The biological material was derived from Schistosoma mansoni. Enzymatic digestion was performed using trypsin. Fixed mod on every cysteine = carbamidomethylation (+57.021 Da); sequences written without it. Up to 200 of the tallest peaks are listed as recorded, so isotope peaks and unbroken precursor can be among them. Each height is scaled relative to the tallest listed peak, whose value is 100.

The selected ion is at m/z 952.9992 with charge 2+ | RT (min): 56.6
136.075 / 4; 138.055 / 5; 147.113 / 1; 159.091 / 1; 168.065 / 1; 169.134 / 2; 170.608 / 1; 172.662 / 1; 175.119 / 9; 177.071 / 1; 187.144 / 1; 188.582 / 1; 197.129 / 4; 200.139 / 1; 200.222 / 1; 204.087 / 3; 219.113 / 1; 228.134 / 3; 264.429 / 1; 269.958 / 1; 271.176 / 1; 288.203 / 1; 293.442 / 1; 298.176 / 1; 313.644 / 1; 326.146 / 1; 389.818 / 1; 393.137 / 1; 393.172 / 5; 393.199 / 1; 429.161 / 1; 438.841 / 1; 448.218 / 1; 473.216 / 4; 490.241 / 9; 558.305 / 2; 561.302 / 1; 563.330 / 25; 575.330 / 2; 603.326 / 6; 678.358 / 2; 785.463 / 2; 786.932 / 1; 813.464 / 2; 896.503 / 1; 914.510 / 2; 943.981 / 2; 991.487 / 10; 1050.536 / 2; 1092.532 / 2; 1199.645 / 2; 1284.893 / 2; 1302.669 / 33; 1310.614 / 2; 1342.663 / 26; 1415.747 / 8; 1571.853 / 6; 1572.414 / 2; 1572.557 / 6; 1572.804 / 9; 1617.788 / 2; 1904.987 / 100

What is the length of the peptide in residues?
16 amino acid residues.

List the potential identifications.
1) FADRIPITPSEDFQLR: 0.99

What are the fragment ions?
{"175.12": "y1", "219.11": "b2", "271.18": "y2-NH3", "288.20": "y2", "429.16": "PSED internal", "473.22": "b4-NH3", "490.24": "b4", "563.33": "y4", "575.33": "a5", "603.33": "b5", "678.36": "y5", "785.46": "a7", "813.46": "b7", "896.50": "b8-H2O", "914.51": "b8", "991.49": "y8", "1092.53": "y9", "1302.67": "y11", "1342.66": "b12", "1415.75": "y12", "1571.85": "y13", "1617.79": "b14", "1904.99": "prec"}

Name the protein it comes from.
Glutamate dehydrogenase (G4LYZ1), residues 454 to 469.

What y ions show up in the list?
y1, y2, y4, y5, y8, y9, y11, y12 and y13.

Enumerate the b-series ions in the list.
b2, b4, b5, b7, b8, b12 and b14.